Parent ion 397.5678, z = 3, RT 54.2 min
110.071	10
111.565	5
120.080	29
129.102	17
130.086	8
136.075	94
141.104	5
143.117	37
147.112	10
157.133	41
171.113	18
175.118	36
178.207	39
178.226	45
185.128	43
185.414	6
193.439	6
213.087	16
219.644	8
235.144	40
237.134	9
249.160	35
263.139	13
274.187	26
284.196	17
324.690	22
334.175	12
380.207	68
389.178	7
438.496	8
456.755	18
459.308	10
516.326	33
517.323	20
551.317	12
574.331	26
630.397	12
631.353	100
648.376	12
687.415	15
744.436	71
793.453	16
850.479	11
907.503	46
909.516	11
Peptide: LAVYIDK[GG]VR (very high)
Chemical formula: C54H91N15O15
Precursor error: -0.3 ppm
Share of listed intensity explained: 55%
Backbone bonds with an ion: 7 of 8
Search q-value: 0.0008
Source protein: Lamin-B1 (LMNB1, P20700)
Neutral mass: 1189.682 Da
Residues the ladder does not order: L1-A2
Labelled peaks:
ion	m/z
imm Y	136.08
internal-AV-CO	143.12
a2	157.13
internal-AV	171.11
y1	175.12
b2	185.13
internal-VY-CO	235.14
internal-VY	263.14
y2	274.19
b3	284.20
internal-AVY	334.18
y3	516.33
y4	631.35
y5	744.44
y6	907.50

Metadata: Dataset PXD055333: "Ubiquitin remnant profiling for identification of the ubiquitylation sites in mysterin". Sample: Homo sapiens. Sample conditions: strain: HEK293T; material: cells; genotype: mysterin RZ finger mutant (H4509A) overexpression; extract: K-ε-GG ubiquitin remnant peptide enrichment. Protein digestion was performed with trypsin. How were the spectra acquired? On Orbitrap Fusion Lumos, using HCD.